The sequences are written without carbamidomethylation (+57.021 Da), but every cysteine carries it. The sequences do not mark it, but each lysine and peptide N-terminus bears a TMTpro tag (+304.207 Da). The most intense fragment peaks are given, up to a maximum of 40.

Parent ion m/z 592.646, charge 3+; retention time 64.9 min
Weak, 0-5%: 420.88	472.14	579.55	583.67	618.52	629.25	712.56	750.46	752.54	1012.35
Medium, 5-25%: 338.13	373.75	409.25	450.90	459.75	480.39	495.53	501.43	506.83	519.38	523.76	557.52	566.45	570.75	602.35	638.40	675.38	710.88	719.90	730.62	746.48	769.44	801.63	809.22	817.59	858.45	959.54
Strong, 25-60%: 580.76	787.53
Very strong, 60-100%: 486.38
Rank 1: DVVGAATAGQTYYR
Certainty: 99%
Mods: only the fixed ones
Molecular formula: C72[13C]7H123N19[15N]2O25
Theoretical neutral mass: 1774.9175 Da
Share of listed intensity explained: 77%
From protein: Cyclic nucleotide-gated channel beta-1 (Cngb1, E1AZ71)
Peak labels: {"y2": 338.13, "y4": 602.35, "y5": 730.62, "y6": 787.53, "y7": 858.45, "y8": 959.54, "y8++": 480.39, "b2": 519.38, "b3": 618.52, "b4": 675.38, "b5": 746.48, "b5++": 373.75, "b6": 817.59, "b7++": 459.75, "b8++": 495.53, "b9++": 523.76, "b11++": 638.40, "b12++": 719.90, "b13++": 801.63, "y6-H2O": 769.44, "y7-H2O++": 420.88, "y9-H2O++": 506.83, "b7-H2O++": 450.90, "b8-H2O++": 486.38, "b12-H2O++": 710.88, "y3 or b2-H2O": 501.43}

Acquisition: Sampled organism(s): Mus musculus. The sample: material: retina; mixed conditions: nine mouse strains at 4, 12 and 18 months, both sexes, plus pooled carrier channel. The sample was digested using trypsin. Instrument: Orbitrap Eclipse (fragmentation by CID). Expect fragment mass errors of up to 0.5 m/z.